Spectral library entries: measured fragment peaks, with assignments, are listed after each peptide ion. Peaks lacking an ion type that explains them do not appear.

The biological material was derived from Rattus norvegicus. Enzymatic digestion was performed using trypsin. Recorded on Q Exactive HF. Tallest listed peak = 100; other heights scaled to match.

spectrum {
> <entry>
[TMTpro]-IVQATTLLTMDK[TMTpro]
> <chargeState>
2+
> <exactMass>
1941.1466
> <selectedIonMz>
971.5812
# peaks
305.215,19% = tag ion
390.304,21% = a1
418.299,52% = b1
451.320,35% = y1
489.372,3% = a2
517.367,28% = b2
566.347,14% = y2
617.432,3% = a3
645.426,27% = b3
688.469,3% = a4
697.387,16% = y3
716.463,21% = b4
789.516,2% = a5
798.436,30% = y4
799.497,3% = b5-H2O
817.511,16% = b5
890.564,2% = a6
900.547,15% = b6-H2O
911.519,23% = y5
918.558,18% = b6
1003.648,3% = a7
1013.631,16% = b7-H2O
1024.604,12% = y6
1031.643,20% = b7
1125.651,12% = y7
1144.727,21% = b8
1226.694,13% = y8
1245.775,9% = b9
1297.737,13% = y9
1358.805,3% = b10-H2O
1407.780,3% = y10-H2O
1425.796,11% = y10
1491.841,11% = b11
1506.850,2% = y11-H2O
1524.864,16% = y11
1942.155,100% = parent
}
Chance of being right: 99%

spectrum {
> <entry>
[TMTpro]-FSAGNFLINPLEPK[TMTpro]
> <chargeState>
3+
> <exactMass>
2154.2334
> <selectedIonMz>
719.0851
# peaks
120.081,48% = imm. F
172.071,3% = internal-GN
183.149,12% = internal-PL-CO
211.144,11% = internal-PL
212.103,3% = internal-NP
228.134,3% = internal-IN
243.134,1% = internal-LE
305.214,4% = tag ion
325.187,5% = internal-INP
340.186,10% = internal-PLE
451.319,16% = y1
452.283,7% = b1
454.229,3% = internal-NPLE
539.314,7% = b2
548.372,100% = y2
592.341,4% = b3-H2O
610.352,11% = b3
659.404,13% = y3-H2O
667.373,13% = b4
677.415,12% = y3
753.421,4% = a5
781.416,76% = b5
790.500,5% = y4
869.540,2% = y5-H2O
887.551,24% = y5
900.489,14% = a6
911.458,4% = b6-NH3
928.484,81% = b6
1001.596,4% = y6
1024.542,3% = b7-NH3
1041.568,39% = b7
1126.657,2% = a8
1154.653,11% = b8
1240.701,1% = a9
1268.695,10% = b9
1365.747,2% = b10
1461.804,2% = b11-NH3
}
Chance of being right: 99%

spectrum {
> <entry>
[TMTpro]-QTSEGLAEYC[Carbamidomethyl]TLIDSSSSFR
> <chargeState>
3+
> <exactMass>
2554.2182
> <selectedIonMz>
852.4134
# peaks
120.081,12% = imm. F
136.076,56% = imm. Y
175.119,16% = y1
201.087,18% = internal-AE
305.214,8% = tag ion
322.187,4% = y2
409.219,6% = y3
433.273,17% = b1
496.249,7% = y4
534.321,16% = b2
583.282,12% = y5
603.341,9% = b3-H2O
621.353,13% = b3
670.316,67% = y6
732.384,10% = b4-H2O
750.395,31% = b4
767.325,7% = y7-H2O
785.342,85% = y7
789.406,10% = b5-H2O
807.416,22% = b5
880.413,6% = y8-H2O
892.506,15% = a6
898.426,93% = y8
902.491,7% = b6-H2O
920.500,100% = b6
973.528,8% = b7-H2O
991.538,74% = b7
1011.510,44% = y9
1092.585,10% = a8
1094.544,6% = y10-H2O
1102.570,8% = b8-H2O
1112.558,54% = y10
1120.581,96% = b8
1272.589,44% = y11
1283.645,19% = b9
1435.652,26% = y12
1564.693,11% = y13
1635.733,6% = y14
}
Chance of being right: 99%

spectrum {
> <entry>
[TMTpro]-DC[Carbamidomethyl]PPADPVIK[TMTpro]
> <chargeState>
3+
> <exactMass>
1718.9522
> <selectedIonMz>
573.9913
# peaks
169.097,3% = internal-PA
169.133,30% = internal-PV-CO
185.092,4% = internal-DP-CO
197.128,14% = internal-PV
213.087,4% = internal-DP
284.124,7% = internal-PAD
305.214,8% = tag ion
312.155,4% = internal-DPV
381.177,22% = internal-PPAD
420.241,22% = b1
451.320,59% = y1
552.277,14% = a2
564.404,72% = y2
580.272,100% = b2
663.473,16% = y3
677.325,15% = b3
746.382,2% = a4
760.525,33% = y4
774.377,4% = b4
817.419,6% = a5
845.415,11% = b5
875.553,4% = y5
960.442,41% = b6
}
Chance of being right: 99%

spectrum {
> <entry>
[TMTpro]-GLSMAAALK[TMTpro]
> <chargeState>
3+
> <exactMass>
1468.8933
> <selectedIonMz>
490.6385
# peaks
115.086,5% = internal-AA-CO
143.081,6% = internal-AA
157.133,8% = internal-AL-CO
185.128,2% = internal-AL
203.085,1% = internal-MA
214.118,2% = internal-AAA
305.214,8% = tag ion
362.236,5% = b1
447.325,3% = a2
451.320,91% = y1
475.320,12% = b2
534.356,2% = a3
544.341,35% = b3-H2O
562.352,68% = b3
564.404,52% = y2
635.441,23% = y3
665.397,12% = a4
675.382,22% = b4-H2O
693.392,100% = b4
706.478,10% = y4
736.435,5% = a5
746.418,1% = b5-H2O
764.429,71% = b5
777.515,3% = y5
807.471,2% = a6
835.466,24% = b6
878.509,2% = a7
906.503,12% = b7
}
Chance of being right: 99%